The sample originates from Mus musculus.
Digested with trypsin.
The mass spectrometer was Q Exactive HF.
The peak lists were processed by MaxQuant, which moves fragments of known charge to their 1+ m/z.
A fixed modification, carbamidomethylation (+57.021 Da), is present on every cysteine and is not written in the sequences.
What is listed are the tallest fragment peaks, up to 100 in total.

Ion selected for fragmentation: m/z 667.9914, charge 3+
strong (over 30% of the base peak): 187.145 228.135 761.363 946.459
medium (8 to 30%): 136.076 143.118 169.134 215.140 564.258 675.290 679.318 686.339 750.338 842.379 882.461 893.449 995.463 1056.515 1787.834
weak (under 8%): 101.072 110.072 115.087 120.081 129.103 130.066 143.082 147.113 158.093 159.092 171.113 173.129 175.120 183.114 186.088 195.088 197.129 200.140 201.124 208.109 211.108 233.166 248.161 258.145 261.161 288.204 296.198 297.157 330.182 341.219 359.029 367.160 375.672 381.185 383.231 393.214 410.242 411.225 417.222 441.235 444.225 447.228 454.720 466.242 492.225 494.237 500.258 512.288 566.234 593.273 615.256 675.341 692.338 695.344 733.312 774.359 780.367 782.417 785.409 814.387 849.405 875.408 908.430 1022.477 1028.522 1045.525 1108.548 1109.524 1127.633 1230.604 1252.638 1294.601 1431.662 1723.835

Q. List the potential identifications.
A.
  TLLDQHGQYPVWM[+15.9949]NQR - very high, 99%

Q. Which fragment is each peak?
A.
101.072	Q immonium
110.072	H immonium
136.076	Y immonium
158.093	y1-NH3
159.092	W immonium
175.120	y1
186.088	internal GQ
187.145	a2
195.088	internal HG
197.129	b2-H2O
215.140	b2
367.160	y5-NH3²⁺
375.672	y5²⁺
417.222	y3
447.228	b8²⁺
494.237	internal LDQH
500.258	y4-CH4SO
564.258	y4
686.339	y5-CH4SO
733.312	y5-NH3
750.338	y5
780.367	y12²⁺
785.409	y6-CH4SO
849.405	y6
882.461	y7-CH4SO
893.449	b8
946.459	y7
1028.522	a9
1045.525	y8-CH4SO
1056.515	b9
1109.524	y8
1230.604	y10-CH4SO
1252.638	b11
1294.601	y10
1431.662	y11
1723.835	y14-CH4SO
1787.834	y14

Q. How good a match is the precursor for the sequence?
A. Since the calculated m/z is 667.9915, the error works out to -0.2 ppm.